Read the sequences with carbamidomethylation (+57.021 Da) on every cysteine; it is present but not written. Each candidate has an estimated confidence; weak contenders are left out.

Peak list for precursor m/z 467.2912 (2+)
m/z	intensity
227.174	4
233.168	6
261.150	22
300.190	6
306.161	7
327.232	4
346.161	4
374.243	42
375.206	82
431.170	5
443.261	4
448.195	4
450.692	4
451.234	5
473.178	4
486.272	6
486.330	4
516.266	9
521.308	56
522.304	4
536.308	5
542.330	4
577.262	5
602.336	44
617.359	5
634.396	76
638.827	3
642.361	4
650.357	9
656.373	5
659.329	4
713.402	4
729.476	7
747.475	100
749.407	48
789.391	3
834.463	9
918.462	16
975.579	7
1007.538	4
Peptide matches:
- SVILFINK 0.99
Mods: none | Explained intensity: 46% | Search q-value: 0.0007 | Source protein: Hypothetical lipoprotein (Fjoh_0607, A5FMC1) | Species: Flavobacterium johnsoniae
Assignments:
m/z 227.174: internal IL
m/z 300.190: b3
m/z 374.243: y3
m/z 521.308: y4
m/z 542.330: b5-H2O
m/z 617.359: y5-NH3
m/z 634.396: y5
m/z 747.475: y6

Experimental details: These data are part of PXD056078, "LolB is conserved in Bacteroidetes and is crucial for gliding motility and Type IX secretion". The sample derives from Flavobacterium johnsoniae. The protease used was trypsin. Source instrument: timsTOF Pro.